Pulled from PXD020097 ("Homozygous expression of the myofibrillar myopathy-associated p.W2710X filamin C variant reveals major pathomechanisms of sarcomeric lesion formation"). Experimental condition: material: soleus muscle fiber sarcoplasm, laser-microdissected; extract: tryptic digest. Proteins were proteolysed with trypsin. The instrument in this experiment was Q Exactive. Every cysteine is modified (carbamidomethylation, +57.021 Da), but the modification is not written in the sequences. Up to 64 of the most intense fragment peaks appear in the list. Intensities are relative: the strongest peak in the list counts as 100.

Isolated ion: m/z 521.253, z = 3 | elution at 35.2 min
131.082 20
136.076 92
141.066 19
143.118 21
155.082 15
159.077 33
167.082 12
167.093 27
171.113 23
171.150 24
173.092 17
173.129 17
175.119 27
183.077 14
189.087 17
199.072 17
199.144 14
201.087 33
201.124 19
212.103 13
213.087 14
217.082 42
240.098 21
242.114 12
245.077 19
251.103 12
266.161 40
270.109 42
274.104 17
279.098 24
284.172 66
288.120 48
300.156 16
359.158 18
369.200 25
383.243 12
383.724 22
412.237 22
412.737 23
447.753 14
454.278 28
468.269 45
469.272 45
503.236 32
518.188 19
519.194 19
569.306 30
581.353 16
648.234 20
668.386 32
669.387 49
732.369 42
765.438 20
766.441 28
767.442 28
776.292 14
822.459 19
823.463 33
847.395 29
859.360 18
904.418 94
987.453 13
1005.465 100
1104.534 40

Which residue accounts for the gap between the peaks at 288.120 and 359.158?
For a gap of 71.038, the match is alanine (A), with residue mass 71.037.

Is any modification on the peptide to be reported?
Nope.

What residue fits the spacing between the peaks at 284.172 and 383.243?
The separation is 99.071, consistent with valine (V) at residue mass 99.068.

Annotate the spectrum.
y2 +HK 284.172
y3 +V 383.243
y4 +A 454.278
y5 +D 569.306
y6 +Y 732.369
y7 +D 847.395
y8 +G 904.418
y9 +T 1005.465
y9 2+ 503.236
y10 +V 1104.534
b2 +AS 159.077
b3 +E 288.120
b4 +A 359.158
y2-H2O 266.161
y9-H2O 987.453
b2-H2O 141.066
b3-H2O 270.109
a2 131.082
internal AV-CO 143.118
internal AV 171.113
internal VV-CO 171.150
internal EA-CO 173.092
internal VT-CO 173.129
internal EA-H2O 183.077
internal SE-CO 189.087
internal SE-H2O 199.072
internal VV 199.144
internal EA 201.087
internal VT 201.124
internal SE 217.082
internal DY-CO 251.103
internal TGD 274.104
internal DY 279.098
internal EAV 300.156
Y immonium 136.076

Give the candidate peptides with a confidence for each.
ASEAVVTGDYDAVHK (confidence 99%)

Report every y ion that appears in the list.
y2, y3, y4, y5, y6, y7, y8, y9 and y10.

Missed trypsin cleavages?
No.

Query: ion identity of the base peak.
m/z 1005.465 is y9: the last 9 residues (TGDYDAVHK), charge 1+.